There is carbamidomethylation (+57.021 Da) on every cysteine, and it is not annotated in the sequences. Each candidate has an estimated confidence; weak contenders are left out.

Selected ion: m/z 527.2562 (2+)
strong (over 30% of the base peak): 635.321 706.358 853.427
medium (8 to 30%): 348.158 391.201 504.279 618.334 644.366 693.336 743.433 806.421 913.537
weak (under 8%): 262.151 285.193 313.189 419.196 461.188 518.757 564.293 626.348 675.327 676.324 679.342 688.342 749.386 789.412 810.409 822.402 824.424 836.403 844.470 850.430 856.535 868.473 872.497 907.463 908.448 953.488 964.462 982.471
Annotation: 262.151: y(2) +SR; 391.201: y(3) +E; 504.279: y(4) +L; 635.321: y(5) +M; 706.358: y(6) +A; 853.427: y(7) +F; 982.471: y(8) +E; 348.158: b(3) +AEF; 419.196: b(4) +A; 688.342: y(6)-H2O; 836.403: y(7)-NH3; 964.462: y(8)-H2O
Call: AEFAMLESR
How sure: 0.99
Modifications: none
Share of listed intensity explained: 66%
Bond coverage: 7 of 8
Measured neutral mass: 1052.498 Da
Peptide ends: one end was not made by the enzyme
Residues whose order the peaks leave open: S8-R9

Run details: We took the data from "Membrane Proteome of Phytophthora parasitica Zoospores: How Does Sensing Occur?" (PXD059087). The sample comes from Phytophthora nicotianae. Conditions of this sample: material: zoospore flagella membrane fraction; time: zoospore stage; medium: V8 liquid medium, then 2% water agar for 7 days, zoospores released in water; extract: membrane-enriched (Mem-PER), SDS-PAGE gel band in-gel tryptic digest. Proteins were proteolysed with trypsin. The data come from timsTOF Pro.